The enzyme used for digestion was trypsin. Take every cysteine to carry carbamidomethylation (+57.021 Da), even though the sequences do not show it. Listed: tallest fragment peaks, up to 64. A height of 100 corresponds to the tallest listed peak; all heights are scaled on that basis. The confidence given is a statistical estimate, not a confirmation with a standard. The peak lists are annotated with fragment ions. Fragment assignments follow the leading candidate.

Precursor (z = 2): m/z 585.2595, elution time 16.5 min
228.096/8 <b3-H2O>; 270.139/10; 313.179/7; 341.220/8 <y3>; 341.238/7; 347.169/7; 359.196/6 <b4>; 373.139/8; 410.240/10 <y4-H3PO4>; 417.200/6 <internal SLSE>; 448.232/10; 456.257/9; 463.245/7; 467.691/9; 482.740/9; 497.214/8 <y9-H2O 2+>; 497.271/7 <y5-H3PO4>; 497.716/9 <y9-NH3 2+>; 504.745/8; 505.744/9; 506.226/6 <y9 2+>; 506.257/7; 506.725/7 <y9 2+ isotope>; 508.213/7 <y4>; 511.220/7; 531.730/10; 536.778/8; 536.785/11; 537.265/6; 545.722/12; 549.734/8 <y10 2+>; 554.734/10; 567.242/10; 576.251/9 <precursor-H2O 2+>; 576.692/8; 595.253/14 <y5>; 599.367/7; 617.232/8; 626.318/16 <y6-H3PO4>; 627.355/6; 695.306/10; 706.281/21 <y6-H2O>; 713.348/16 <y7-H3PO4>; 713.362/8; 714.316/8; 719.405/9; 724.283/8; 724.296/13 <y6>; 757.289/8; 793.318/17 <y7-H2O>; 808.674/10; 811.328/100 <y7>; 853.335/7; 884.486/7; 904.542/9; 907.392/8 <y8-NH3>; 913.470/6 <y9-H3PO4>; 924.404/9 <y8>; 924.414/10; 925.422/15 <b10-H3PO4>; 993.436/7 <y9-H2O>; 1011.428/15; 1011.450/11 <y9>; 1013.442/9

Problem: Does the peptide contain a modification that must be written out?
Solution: Yes (phosphorylation on S8).

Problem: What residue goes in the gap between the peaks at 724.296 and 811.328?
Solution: gap=87.032; residue=serine (S); residue mass=87.032

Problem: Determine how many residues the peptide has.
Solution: Length: 11 residues.

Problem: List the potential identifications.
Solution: ASSLSESS[+79.9663]PPK
Conf.: 98%

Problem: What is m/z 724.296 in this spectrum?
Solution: m/z 724.296, ion y6, the last 6 residues (ESSPPK), charge 1+.